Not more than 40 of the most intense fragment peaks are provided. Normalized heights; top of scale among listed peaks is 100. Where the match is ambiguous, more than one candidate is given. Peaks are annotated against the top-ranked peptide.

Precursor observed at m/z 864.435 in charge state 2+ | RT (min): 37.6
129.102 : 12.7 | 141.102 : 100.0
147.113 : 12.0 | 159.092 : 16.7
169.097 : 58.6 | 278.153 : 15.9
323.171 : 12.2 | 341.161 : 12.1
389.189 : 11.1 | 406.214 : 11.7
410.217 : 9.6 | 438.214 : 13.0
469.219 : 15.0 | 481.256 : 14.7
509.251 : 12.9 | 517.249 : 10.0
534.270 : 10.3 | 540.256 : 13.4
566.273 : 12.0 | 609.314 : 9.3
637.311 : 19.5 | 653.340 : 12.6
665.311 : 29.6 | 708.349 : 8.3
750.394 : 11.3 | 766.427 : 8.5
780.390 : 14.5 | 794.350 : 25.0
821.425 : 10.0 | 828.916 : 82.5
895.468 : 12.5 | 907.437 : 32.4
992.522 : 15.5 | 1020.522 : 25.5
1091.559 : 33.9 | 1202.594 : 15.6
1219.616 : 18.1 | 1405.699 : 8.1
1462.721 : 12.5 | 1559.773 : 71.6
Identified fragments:
- 147.113: y1
- 278.153: y2
- 406.214: y3
- 534.270: y4
- 665.311: y5
- 794.350: y6
- 907.437: y7
- 1020.522: y8
- 1091.559: y9
- 1219.616: y10
- 1405.699: y11
- 1462.721: y12
- 1559.773: y13
- 780.390: y13(2+)
- 828.916: y14(2+)
- 169.097: b2
- 323.171: b4
- 509.251: b5
- 637.311: b6
- 708.349: b7
- 821.425: b8
- 129.102: y1-H2O
- 389.189: y3-NH3
- 517.249: y4-NH3
- 1202.594: y10-NH3
- 141.102: a2
- 481.256: a5
- 609.314: a6
- 341.161: int(PGW)
- 438.214: int(PPGW)
- 469.219: int(PGWQ)
- 540.256: int(PGWQA)
- 566.273: int(PPGWQ)
- 653.340: int(PGWQAL)
- 159.092: W immonium
ID: APPGWQALLEMQQMK
Probability: 99%
PTMs: none; Share of listed intensity explained: 93%; Bonds covered: 14 of 14; Neutral mass: 1726.855 Da

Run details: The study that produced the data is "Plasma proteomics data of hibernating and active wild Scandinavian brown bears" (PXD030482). The sample analysed here came from Ursus arctos arctos. Recorded for this sample: material: blood plasma (EDTA); extract: 50K MWCO filter permeate. Proteins were subjected to digestion with trypsin. Instrument: Q Exactive HF (fragmentation by HCD).